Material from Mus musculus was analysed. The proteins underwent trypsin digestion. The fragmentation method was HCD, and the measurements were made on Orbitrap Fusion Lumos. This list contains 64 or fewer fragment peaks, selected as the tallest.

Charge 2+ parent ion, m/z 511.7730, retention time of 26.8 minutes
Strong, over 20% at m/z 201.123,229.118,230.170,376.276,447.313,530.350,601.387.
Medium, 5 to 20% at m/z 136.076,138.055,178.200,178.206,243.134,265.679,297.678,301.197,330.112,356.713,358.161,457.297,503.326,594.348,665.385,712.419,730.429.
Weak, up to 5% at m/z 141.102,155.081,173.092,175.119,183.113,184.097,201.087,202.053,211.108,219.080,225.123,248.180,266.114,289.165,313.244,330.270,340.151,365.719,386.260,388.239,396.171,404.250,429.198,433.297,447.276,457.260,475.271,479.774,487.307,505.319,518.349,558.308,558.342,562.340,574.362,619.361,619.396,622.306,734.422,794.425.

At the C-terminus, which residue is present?
Lysine, i.e. K.

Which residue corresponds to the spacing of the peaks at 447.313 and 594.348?
The gap equals 147.035 and corresponds to methionine (M) with oxidation, which has a residue mass of 147.035.

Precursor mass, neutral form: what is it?
In daltons, 1021.531, from (m/z − 1.00728) × 2.

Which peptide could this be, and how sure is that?
DLEAM(+15.99)AK(+229.16) (very strong, 99%)

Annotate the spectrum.
173.092 int. EA-CO
201.087 int. EA
201.123 a2+
211.108 b2-H2O+
219.080 int. AM(+15.99)
225.123 int. LE-H2O
229.118 b2+
230.170 whole tag
243.134 int. LE
340.151 b3-H2O+
358.161 b3+
376.276 y1+
429.198 b4+
447.313 y2+
479.774 precursor-CH4SO++
530.350 y3-CH4SO+
594.348 y3+
601.387 y4-CH4SO+
665.385 y4+
730.429 y5-CH4SO+
794.425 y5+